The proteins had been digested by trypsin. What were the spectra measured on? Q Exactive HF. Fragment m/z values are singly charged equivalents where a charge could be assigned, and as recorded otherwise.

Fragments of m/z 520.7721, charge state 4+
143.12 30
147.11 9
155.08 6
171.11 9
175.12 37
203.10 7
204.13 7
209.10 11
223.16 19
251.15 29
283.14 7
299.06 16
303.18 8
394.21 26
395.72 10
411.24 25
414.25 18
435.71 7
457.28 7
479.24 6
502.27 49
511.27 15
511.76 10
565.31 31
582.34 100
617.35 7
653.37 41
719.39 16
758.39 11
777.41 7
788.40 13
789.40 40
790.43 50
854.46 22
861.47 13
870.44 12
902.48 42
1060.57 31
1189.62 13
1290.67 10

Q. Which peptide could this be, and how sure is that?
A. KPANPGPGATEGAAAHAPAPAAR 99%

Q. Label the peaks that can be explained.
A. 155.08 internal PG; 175.12 y1; 209.10 internal AH; 283.14 internal PAN; 394.21 b4-NH3; 395.72 b9++; 411.24 b4; 414.25 y4; 502.27 y11++; 565.31 b6; 582.34 y6; 653.37 y7; 719.39 b8; 758.39 y17++; 789.40 b18-H2O++; 790.43 b9; 861.47 y9; 1060.57 y12; 1189.62 y13; 1290.67 b15

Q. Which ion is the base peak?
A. The ion y6 accounts for m/z 582.34: the last 6 residues (PAPAAR), charge 1+.

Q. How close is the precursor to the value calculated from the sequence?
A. Taking 520.7725 as the calculated m/z, the error equals -0.8 ppm.